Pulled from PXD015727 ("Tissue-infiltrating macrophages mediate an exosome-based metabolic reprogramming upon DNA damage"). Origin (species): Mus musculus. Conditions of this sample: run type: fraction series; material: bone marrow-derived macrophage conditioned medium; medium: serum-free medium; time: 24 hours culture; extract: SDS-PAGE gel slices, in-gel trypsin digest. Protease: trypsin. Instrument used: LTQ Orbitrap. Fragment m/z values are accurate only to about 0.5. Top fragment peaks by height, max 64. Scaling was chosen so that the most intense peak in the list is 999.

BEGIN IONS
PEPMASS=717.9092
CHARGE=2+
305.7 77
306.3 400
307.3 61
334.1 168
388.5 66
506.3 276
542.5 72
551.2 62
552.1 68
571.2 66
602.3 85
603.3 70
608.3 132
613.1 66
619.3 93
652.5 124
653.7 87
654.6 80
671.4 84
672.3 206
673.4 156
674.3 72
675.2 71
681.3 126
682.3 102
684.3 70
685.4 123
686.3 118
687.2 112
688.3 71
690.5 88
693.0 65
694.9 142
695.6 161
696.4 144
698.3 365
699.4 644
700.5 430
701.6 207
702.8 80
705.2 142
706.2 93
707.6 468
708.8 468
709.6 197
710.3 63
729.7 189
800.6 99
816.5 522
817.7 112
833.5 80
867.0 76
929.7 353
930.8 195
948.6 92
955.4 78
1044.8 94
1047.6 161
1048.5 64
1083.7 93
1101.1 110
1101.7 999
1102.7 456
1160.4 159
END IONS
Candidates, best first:
* (cam)-YLGDLSGGQVLKK - more likely than not, 80%
Ion assignments:
306.3 → a(2)
334.1 → b(2)
388.5 → y(3)
506.3 → b(4)
542.5 → y(11)-H2O++
619.3 → b(5)
672.3 → y(6)
729.7 → y(7)
816.5 → y(8)
929.7 → y(9)
930.8 → y(9) iso1
948.6 → b(9)
1044.8 → y(10)
1047.6 → b(10)
1048.5 → b(10) iso1
1083.7 → y(11)-H2O
1101.7 → y(11)
1102.7 → y(11) iso1
1160.4 → b(11)